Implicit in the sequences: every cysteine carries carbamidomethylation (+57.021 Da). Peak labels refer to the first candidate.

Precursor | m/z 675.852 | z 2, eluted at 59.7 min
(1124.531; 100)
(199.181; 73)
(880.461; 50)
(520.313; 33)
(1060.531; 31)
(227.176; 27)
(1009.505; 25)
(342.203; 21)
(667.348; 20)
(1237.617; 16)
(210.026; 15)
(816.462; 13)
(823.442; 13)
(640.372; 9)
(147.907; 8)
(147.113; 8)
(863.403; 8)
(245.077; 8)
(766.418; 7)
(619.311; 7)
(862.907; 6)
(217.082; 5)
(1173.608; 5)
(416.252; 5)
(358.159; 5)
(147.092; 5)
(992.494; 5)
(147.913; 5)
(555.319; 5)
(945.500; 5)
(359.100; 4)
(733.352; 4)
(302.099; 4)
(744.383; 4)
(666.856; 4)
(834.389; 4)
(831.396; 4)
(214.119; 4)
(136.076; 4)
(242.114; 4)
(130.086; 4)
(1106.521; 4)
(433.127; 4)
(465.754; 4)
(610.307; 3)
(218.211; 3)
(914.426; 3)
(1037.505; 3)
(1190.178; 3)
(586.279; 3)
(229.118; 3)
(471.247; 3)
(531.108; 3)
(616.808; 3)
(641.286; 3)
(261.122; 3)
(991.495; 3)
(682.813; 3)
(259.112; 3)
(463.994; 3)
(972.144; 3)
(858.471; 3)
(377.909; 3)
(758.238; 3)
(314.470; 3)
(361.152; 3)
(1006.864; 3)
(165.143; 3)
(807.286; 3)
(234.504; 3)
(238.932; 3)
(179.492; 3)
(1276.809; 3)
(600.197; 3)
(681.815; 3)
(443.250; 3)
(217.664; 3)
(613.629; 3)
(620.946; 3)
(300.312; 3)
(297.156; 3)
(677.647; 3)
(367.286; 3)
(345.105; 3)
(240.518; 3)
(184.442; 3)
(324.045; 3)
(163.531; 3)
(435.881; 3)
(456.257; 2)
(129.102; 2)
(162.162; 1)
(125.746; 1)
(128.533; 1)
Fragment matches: 147.113 [y1+], 520.313 [y4+], 667.348 [y5+], 766.418 [y6+], 823.442 [y7+], 880.461 [y8+], 1009.505 [y9+], 1124.531 [y10+], 1237.617 [y11+], 619.311 [y11++], 227.176 [b2+], 342.203 [b3+], 471.247 [b4+], 831.396 [b8+], 129.102 [y1-H2O+], 130.086 [y1-NH3+], 816.462 [y8-CH4SO+], 945.500 [y9-CH4SO+], 991.495 [y9-H2O+], 1060.531 [y10-CH4SO+], 1106.521 [y10-H2O+], 610.307 [y11-H2O++], 199.181 [a2+], 443.250 [a4+], 214.119 [int(GGV)], 217.082 [int(DE-CO)], 229.118 [int(LD)], 245.077 [int(DE)], 261.122 [int(PY)], 302.099 [int(DEG)], 358.159 [int(LDE)], 136.076 [Y immonium]
Top hit: ILDEGGVM[+15.9949]PYIK (99%)
Mods: oxidation on M8; Molecular formula: C61H99N13O19S; Calculated monoisotopic mass: 1349.6901 Da; Intensity explained: 70%; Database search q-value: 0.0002; Source protein: 3-isopropylmalate dehydratase small subunit (leuD, A0A916KLY0); Organism: Dehalococcoides mccartyi; Order taken from the database: P9-I11

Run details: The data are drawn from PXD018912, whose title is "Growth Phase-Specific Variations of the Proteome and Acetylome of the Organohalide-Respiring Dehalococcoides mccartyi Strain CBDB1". The sample was taken from Dehalococcoides mccartyi CBDB1. Experimental condition: strain: CBDB1; material: cells; medium: carbonate-buffered synthetic medium with acetate, hydrogen and 1,2,3-trichlorobenzene. Digest: trypsin.